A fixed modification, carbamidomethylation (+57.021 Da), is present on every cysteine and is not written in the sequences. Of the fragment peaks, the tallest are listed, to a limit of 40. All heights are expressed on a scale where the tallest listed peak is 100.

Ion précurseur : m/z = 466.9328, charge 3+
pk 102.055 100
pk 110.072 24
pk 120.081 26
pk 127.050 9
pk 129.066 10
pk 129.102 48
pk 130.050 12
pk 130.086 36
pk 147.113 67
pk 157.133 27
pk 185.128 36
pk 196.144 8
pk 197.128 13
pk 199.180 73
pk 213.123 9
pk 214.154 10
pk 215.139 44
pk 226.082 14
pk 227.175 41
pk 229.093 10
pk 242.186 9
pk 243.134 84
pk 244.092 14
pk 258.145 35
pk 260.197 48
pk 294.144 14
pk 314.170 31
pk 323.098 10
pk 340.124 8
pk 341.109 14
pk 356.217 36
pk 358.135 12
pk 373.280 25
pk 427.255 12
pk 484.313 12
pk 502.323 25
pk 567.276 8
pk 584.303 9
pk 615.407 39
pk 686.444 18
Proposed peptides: {"ILENNEALELLK": "99%"}
Mods: none
Formula: C62H107N15O21
Calculated monoisotopic mass: 1397.7766 Da
Precursor mass error: -0.0 ppm
Share of listed intensity explained: 82%
Bonds covered: 9 of 11
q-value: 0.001
Observed mass: 1397.777 Da
Order not fixed by the main ion series: none
What each peak is: [(102.055, "imm. E"), (129.102, "y1-H2O"), (130.086, "y1-NH3"), (147.113, "y1"), (157.133, "int(AL-CO)"), (185.128, "int(AL)"), (199.180, "a2"), (215.139, "int(LE-CO)"), (226.082, "int(EN-H2O)"), (227.175, "b2"), (229.093, "int(NN)"), (242.186, "y2-H2O"), (243.134, "int(LE)"), (244.092, "int(EN)"), (260.197, "y2"), (314.170, "int(EAL)"), (340.124, "int(ENN-H2O)"), (356.217, "b3"), (358.135, "int(ENN)"), (373.280, "y3"), (427.255, "int(ALEL)"), (484.313, "y4-H2O"), (502.323, "y4"), (567.276, "b5-NH3"), (584.303, "b5"), (615.407, "y5"), (686.444, "y6")]

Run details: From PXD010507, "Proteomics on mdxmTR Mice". The sample is from Mus musculus. Sample conditions: strain: mdxmTR; material: skeletal muscle. Protein cleavage by trypsin. Analysis was carried out on Q Exactive.